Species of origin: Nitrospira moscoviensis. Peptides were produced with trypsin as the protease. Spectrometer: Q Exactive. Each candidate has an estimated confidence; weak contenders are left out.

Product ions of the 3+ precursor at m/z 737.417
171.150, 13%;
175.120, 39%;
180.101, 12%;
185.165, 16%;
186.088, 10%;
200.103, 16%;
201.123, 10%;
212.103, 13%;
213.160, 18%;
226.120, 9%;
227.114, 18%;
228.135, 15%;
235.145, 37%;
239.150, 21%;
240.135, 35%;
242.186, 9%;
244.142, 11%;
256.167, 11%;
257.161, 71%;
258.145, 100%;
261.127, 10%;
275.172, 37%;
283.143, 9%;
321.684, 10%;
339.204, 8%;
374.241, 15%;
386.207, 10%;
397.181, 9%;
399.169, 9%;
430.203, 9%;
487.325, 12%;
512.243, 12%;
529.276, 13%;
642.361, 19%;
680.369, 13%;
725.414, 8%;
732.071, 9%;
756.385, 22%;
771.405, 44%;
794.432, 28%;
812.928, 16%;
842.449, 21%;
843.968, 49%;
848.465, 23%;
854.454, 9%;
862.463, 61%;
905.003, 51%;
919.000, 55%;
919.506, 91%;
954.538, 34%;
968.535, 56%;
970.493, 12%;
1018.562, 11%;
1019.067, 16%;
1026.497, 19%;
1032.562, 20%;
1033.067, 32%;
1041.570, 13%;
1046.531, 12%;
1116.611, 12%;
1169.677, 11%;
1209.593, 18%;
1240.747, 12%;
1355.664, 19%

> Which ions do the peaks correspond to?
275.172,y(2)
374.241,y(3)
487.325,y(4)
1240.747,y(11)
244.142,b(2)
430.203,b(4)
529.276,b(5)
642.361,b(6)
321.684,b(6)++
771.405,b(7)
386.207,b(7)++
842.449,b(8)
970.493,b(9)
1355.664,b(13)
756.385,b(14)++
812.928,b(15)++
862.463,b(16)++
919.000,b(17)++
968.535,b(18)++
1032.562,b(19)++
257.161,y(2)-H2O
258.145,y(2)-NH3
227.114,b(2)-NH3
512.243,b(5)-NH3
185.165,int VL-CO
200.103,int AQ
213.160,int VL
228.135,int VQ
919.506,b(17)++ iso1
1033.067,b(19)++ iso1

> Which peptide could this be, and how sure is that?
SRGEVLEAQAQADRLVLVQK
Assignment confidence: 99%